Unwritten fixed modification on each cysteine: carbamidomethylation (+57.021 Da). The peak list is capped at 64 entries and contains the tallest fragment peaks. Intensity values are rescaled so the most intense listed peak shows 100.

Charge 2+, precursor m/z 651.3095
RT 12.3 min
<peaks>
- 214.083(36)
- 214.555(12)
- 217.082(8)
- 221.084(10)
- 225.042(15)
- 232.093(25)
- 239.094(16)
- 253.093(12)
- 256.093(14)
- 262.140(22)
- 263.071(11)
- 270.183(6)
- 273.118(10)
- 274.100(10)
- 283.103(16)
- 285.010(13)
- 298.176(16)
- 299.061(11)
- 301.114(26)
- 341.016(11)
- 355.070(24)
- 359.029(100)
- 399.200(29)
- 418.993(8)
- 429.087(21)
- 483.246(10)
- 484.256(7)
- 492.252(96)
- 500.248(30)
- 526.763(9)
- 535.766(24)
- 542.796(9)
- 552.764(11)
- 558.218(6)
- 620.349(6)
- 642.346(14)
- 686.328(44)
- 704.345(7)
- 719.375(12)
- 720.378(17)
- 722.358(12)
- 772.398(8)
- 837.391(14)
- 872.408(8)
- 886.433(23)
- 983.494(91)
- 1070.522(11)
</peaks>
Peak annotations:
492.252  y7^2
983.494  y7
686.328  y5
214.083  b3-H2O
500.248  y4
399.200  y3
301.114  b4-H2O
232.093  b3
535.766  y8^2
886.433  y6
262.140  y2
298.176  PK(lac) internal
837.391  PK(lac)WTHD internal
722.358  PK(lac)WTH internal
253.093  HD internal
1070.522  y8
483.246  y7-H2O^2
526.763  y8-H2O^2
484.256  PK(lac)W internal
270.183  PK(lac)-CO internal
Potential peptides: {"SGSSPK(lac)WTHDK": "75%"}

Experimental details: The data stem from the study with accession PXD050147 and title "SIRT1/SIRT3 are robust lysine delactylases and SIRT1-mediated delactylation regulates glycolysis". The sample comes from Homo sapiens. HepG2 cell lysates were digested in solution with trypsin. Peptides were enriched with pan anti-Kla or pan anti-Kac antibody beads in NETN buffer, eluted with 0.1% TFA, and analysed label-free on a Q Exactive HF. Recorded for this sample: strain: HepG2; material: cells; health: hepatoblastoma; genotype: SIRT1 knockout; extract: lysine lactylation peptide enrichment (pan anti-Kla). Digestion: trypsin. The mass spectrometer used was Q Exactive HF, with HCD as the fragmentation method.